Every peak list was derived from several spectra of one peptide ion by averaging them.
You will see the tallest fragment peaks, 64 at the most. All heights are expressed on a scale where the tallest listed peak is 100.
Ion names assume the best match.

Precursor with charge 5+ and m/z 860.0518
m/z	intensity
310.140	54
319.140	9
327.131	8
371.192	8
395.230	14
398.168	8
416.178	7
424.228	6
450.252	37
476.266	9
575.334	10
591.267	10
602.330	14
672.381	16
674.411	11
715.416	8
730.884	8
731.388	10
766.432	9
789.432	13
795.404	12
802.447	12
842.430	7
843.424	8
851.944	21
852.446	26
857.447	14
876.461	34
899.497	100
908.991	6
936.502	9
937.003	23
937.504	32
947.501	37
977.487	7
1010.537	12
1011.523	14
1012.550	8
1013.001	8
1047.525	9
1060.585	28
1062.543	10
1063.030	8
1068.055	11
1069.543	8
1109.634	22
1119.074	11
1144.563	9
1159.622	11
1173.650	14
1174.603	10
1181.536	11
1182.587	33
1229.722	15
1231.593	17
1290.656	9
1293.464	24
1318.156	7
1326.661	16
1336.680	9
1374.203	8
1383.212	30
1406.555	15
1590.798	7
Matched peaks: 310.140 PPD internal; 327.131 b3-H2O+; 395.230 PIPS internal; 398.168 b4-H2O+; 416.178 b4+; 450.252 y8++; 602.330 y5+; 715.416 y6+; 766.432 y14++; 802.447 y7+; 899.497 y8+; 1109.634 y10+; 1318.156 b24-NH3++; 1326.661 b24++; 1374.203 b25-H2O++; 1383.212 b25++
Rank 1: ESQAIGDYVLAHAYLRDDHVLDAVLPPDIPIPSIAEVQR
P(correct): 60%
Other contenders: none close

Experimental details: Sample species: Escherichia coli. Dissociation method: HCD.